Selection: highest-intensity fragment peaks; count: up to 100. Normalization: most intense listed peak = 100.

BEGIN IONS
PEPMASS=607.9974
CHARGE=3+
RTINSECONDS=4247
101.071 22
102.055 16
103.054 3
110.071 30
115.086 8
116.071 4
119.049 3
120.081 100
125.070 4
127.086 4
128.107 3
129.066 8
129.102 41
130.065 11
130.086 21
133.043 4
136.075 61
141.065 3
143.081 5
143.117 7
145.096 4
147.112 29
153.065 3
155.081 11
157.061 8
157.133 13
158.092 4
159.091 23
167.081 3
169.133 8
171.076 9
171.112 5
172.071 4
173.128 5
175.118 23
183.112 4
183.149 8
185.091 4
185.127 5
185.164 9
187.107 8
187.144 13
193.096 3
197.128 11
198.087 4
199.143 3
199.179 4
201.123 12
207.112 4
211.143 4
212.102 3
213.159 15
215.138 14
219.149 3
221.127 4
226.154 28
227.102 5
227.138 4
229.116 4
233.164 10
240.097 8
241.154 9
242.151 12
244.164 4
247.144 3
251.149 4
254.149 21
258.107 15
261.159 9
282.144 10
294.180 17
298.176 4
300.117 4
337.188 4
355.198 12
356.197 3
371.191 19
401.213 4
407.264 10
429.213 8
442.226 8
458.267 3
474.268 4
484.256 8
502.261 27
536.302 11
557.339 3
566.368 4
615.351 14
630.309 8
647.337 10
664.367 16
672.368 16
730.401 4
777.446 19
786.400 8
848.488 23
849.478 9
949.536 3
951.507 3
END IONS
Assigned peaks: none made
Suggested sequence: no reliable match
Neutral mass: 1820.970 Da

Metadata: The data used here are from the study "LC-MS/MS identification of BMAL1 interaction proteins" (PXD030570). In terms of species, the sample is from Homo sapiens. Enzymatic digestion was performed using trypsin. Acquired on Q Exactive with HCD.